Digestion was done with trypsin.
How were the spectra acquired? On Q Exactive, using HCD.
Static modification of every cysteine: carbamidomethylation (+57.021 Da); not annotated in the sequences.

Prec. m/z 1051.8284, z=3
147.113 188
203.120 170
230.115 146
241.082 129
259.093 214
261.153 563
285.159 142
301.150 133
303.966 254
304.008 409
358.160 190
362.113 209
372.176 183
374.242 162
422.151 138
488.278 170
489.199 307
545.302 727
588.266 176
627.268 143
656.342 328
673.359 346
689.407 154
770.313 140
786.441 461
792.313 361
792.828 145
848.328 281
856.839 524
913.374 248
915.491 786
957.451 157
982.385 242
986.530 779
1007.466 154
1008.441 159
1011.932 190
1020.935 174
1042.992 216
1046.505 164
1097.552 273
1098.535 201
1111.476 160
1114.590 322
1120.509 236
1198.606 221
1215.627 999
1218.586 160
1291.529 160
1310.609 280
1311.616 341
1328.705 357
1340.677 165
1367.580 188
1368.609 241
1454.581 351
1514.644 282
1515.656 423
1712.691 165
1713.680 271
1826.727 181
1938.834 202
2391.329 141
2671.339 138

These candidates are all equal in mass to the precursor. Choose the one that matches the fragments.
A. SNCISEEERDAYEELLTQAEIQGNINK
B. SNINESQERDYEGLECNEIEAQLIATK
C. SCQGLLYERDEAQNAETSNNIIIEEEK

Pick A, SNCISEEERDAYEELLTQAEIQGNINK.

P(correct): 99%
Annotation: 1215.627 y11, 915.491 y8, 986.530 y9, 545.302 y5, 261.153 y2, 856.839 b14++, 786.441 y7, 792.313 b13++, 1328.705 y12, 1454.581 b12, 673.359 y6, 656.342 y6-NH3, 1114.590 y10, 848.328 b14-NH3++, 1097.552 y10-NH3, 913.374 b15++, 1198.606 y11-NH3, 259.093 int. EE, 362.113 b3, 1938.834 b16, 1011.932 b17-NH3++, 147.113 y1, 372.176 int. EEL, 488.278 y4, 1712.691 b14, 374.242 y3, 1111.476 b19-NH3++, 1291.529 b11, 230.115 int. TQ, 422.151 int. YEE, 301.150 int. TQA, 241.082 int. EE-H2O